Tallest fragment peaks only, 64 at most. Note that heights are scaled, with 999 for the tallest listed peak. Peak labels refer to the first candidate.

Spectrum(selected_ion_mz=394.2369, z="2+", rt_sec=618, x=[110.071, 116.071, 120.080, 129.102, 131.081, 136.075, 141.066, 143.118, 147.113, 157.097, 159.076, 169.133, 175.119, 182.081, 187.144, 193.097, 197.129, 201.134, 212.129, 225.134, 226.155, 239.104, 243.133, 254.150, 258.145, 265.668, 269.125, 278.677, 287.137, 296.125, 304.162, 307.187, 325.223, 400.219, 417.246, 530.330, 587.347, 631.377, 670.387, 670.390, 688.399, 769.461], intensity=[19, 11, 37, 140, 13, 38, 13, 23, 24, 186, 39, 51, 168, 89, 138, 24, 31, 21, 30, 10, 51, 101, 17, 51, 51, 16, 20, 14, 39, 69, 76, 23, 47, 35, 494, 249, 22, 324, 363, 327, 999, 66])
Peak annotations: 175.12 = y1 +R, 304.16 = y2 +E, 417.25 = y3 +I, 530.33 = y4 +L, 265.67 = y4(2+), 631.38 = y5 +T, 157.10 = b2 +GV, 258.15 = b3 +T, 287.14 = y2-NH3, 400.22 = y3-NH3, 307.19 = y5-H2O(2+), 129.10 = a2
Proposed peptide: GVTLIER [0.95]; VGTLIER [0.05]
Mods: none
Molecular formula: C34H62N10O11
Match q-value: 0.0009
Measured neutral mass: 786.459 Da
Residues whose order the peaks leave open: G1-V2

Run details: Digested with trypsin.